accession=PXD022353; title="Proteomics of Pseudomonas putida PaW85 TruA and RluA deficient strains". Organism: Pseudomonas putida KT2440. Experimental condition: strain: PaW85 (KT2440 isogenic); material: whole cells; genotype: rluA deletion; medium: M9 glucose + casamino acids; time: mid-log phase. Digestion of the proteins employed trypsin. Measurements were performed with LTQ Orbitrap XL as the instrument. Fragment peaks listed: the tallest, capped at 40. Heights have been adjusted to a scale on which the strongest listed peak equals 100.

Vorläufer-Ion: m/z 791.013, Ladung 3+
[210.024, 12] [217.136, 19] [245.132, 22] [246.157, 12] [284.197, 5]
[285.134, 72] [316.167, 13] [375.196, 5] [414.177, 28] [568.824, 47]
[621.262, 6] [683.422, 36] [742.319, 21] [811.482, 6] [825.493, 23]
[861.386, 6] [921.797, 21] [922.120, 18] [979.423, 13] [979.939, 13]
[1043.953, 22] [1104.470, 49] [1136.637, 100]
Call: FHEHDLFFGHGADNAWDEAR (fairly high)
Modified residues: none
Chemical formula: C107H139N31O32
Monoisotopic mass: 2370.0202 Da
Bond coverage: 7 of 19
Protein: Ribosomal protein uL3 glutamine methyltransferase (prmB, Q88LV0)
Fragment ions: y2+ (246.157) | y3+ (375.196) | y7+ (861.386) | y10+ (1104.470) | y11++ (621.262) | y17++ (979.423) | y18++ (1043.953) | b2+ (285.134) | b3+ (414.177)
Likely co-fragmented peptide: LMAEPEVQPIGLGAR (2+, m/z 790.93): b2+ (245.132) | b3+ (316.167) | y7+ (683.422) | y8+ (811.482) | y11+ (1136.637)